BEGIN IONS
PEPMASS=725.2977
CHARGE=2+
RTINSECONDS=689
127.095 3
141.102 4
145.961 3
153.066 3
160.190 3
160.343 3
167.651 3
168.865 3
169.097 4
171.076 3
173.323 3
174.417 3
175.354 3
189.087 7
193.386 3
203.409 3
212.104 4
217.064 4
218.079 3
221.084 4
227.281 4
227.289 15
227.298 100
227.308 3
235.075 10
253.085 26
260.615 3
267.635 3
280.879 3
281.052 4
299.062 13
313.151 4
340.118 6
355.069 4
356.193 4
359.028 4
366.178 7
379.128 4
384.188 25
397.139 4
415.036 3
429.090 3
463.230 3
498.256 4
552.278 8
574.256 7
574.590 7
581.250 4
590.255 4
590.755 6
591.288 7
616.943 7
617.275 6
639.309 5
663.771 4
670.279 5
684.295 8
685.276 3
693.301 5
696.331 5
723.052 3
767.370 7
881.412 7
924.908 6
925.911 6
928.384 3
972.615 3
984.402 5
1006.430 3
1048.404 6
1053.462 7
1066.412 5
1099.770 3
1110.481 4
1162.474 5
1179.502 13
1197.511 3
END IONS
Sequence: APNTPASGANGDGSM(+15.99)S (confidence 0.99)
Mods: oxidation on M15
Molecular formula: C55H88N18O26S
Theoretical neutral mass: 1448.5838 Da
Precursor error: -2.0 ppm
Matched intensity: 36%
Bond coverage: 10 of 15
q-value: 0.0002
From protein: Protease 1 (P15636)
Taxon: Achromobacter lyticus
Neutral mass: 1448.581 Da
Termini: one end was not made by the enzyme
Interpreted peaks:
* 253.085 = y2
* 340.118 = y3
* 397.139 = y4
* 1066.412 = y12
* 169.097 = b2
* 384.188 = b4
* 552.278 = b6
* 639.309 = b7
* 696.331 = b8
* 767.370 = b9
* 881.412 = b10
* 1053.462 = b12
* 1110.481 = b13
* 1197.511 = b14
* 189.087 = y2-CH4SO
* 235.075 = y2-H2O
* 379.128 = y4-H2O
* 1048.404 = y12-H2O
* 366.178 = b4-H2O
* 463.230 = b5-H2O
* 1179.502 = b14-H2O
* 141.102 = a2
* 356.193 = a4
* 693.301 = parent-CH4SO^2+
* 313.151 = int(PNT)

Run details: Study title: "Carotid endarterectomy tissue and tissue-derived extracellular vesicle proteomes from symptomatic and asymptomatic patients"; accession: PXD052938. Biological source: Homo sapiens. Proteins were cut into peptides with trypsin. The mass spectrometer used was Orbitrap Exploris 480, with HCD as the fragmentation method.